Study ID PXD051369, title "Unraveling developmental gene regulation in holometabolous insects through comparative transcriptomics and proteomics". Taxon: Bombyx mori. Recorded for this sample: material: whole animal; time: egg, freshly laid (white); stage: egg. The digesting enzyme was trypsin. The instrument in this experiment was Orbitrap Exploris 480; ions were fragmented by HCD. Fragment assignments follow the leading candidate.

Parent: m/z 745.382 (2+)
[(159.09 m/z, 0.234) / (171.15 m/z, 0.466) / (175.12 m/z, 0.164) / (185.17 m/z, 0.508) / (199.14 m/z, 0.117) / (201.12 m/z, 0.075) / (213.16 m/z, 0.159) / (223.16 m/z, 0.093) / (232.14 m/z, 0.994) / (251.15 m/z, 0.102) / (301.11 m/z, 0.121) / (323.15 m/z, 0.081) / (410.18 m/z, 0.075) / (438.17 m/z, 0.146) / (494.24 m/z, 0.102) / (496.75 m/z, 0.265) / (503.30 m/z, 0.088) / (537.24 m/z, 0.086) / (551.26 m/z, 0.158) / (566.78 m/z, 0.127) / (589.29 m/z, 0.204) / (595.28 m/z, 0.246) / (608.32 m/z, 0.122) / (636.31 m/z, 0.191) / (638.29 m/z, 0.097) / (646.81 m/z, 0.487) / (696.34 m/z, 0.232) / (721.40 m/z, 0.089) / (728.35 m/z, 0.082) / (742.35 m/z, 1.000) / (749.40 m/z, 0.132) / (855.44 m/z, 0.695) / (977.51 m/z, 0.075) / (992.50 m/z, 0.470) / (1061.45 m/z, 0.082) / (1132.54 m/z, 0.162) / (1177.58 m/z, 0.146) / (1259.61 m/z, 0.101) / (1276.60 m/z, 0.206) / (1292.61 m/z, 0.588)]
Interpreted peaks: a2 171.15 | y1 175.12 | b2 199.14 | HI-CO internal 223.16 | y2 232.14 | HI internal 251.15 | GQH internal 323.15 | y4 494.24 | y8++ 496.75 | y10++ 589.29 | y5 595.28 | y6 742.35 | y7 855.44 | y8 992.50 | y10 1177.58
Putative peptide: VVNGQHIFTFDGR
Assignment confidence: near certain
Mods: none | Monoisotopic mass: 1488.7474 Da | Matched intensity: 54% | Bonds covered: 9 of 12 | Order not fixed by the main ion series: G4-Q5, F10-D11